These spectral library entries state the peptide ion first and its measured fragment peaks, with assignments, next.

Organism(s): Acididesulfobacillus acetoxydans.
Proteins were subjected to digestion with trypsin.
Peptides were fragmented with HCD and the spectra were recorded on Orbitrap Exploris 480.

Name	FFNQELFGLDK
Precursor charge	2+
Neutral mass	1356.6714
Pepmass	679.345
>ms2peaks
101.072; 11% imm(Q),
104.054; 14%,
110.072; 44%,
120.081; 100% imm(F),
129.103; 64% y1-H2O,
136.077; 38%,
143.118; 13% internal GL-CO,
159.078; 18%,
167.083; 11%,
171.114; 12% internal GL,
175.121; 28%,
212.105; 18%,
262.087; 19%,
267.150; 48% a2,
413.230; 15%,
432.253; 26% y4,
526.309; 20%,
579.318; 27% y5,
602.370; 12%,
627.834; 13%,
655.359; 29%,
666.333; 15%,
675.377; 13% y6-NH3,
683.873; 16%,
692.401; 23% y6,
755.421; 12%,
757.411; 20%,
768.446; 12%,
803.422; 33% y7-H2O,
821.448; 32% y7,
821.934; 15%,
822.428; 25%,
892.479; 12%,
897.490; 14%,
940.495; 30%,
949.487; 25% y8,
1044.062; 12%,
1046.527; 14% y9-NH3,
1063.543; 43% y9,
1069.578; 11%
Est. probability: 0.99

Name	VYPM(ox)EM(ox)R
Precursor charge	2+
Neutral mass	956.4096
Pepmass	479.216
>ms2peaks
129.103; 10%,
136.076; 92% imm(Y),
173.130; 8%,
175.120; 10% y1,
201.125; 3%,
233.131; 6%,
235.145; 78% a2,
245.098; 3% internal PM(ox),
258.158; 3% y2-CH4SO,
261.125; 3%,
263.141; 12% b2,
283.141; 5%,
284.149; 10%,
302.638; 4%,
312.176; 3%,
316.149; 63% y5-CH4SO^2,
322.157; 4% y2,
348.148; 100% y5^2,
387.203; 4% y3-CH4SO,
389.210; 4%,
397.720; 53%,
399.210; 10%,
429.681; 6% y6^2,
451.200; 7% y3,
470.237; 4%,
470.748; 4%,
512.298; 10%,
534.237; 9% y4-CH4SO,
567.291; 35%,
598.234; 11% y4,
604.269; 6%,
631.290; 91% y5-CH4SO,
640.356; 7%,
694.371; 5%,
695.289; 68% y5,
697.379; 30%,
717.361; 4%,
758.356; 5%,
794.437; 11%,
830.437; 4%
Est. probability: 0.99

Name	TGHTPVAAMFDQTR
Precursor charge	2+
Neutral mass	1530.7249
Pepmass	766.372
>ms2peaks
110.072; 24% imm(H),
126.177; 4%,
126.289; 4%,
129.103; 10%,
175.120; 12% y1,
239.115; 27% internal HT,
278.128; 5% b3-H2O,
296.136; 39% b3,
338.186; 7%,
351.180; 4%,
352.162; 4%,
353.159; 8%,
369.190; 10% a4,
379.176; 7% b4-H2O,
397.185; 45% b4,
404.228; 11% y3,
508.813; 5%,
552.276; 4%,
572.828; 8%,
573.330; 26%,
602.309; 4%,
665.355; 5%,
678.327; 17% y12-H2O^2,
678.834; 24% y12-NH3^2,
687.848; 5%,
744.404; 5%,
745.405; 6%,
748.397; 7%,
749.400; 7%,
757.385; 31%,
757.878; 48%,
784.458; 3%,
797.375; 5% y6,
868.419; 9% y7,
939.447; 11% y8,
947.509; 4%,
1038.519; 6% y9,
1135.564; 100% y10,
1192.587; 5%,
1236.608; 18% y11
Est. probability: 0.99

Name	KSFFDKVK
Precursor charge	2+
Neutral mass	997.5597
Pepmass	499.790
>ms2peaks
110.072; 29%,
129.103; 100% y1-H2O,
130.087; 28% y1-NH3,
147.114; 45% y1,
175.120; 40%,
199.182; 53%,
201.125; 10%,
215.141; 14%,
227.177; 15%,
258.146; 13%,
267.152; 48%,
377.198; 9% b6^2,
399.235; 12%,
457.244; 27%,
490.790; 11% precursor-H2O^2,
491.284; 18%,
521.766; 10%,
533.298; 17%,
569.796; 11%,
578.308; 64%,
625.304; 11% b5,
626.815; 10%,
627.307; 23%,
635.821; 90%,
641.364; 19%,
683.854; 16%,
684.344; 10%,
692.364; 81%,
724.370; 13%,
753.398; 11% b6,
755.490; 14%,
771.397; 18%,
783.443; 17% y6,
823.511; 21%,
824.499; 10%,
851.508; 26%,
852.488; 22%,
853.469; 10%,
870.477; 56% y7,
884.509; 12%
Est. probability: 0.99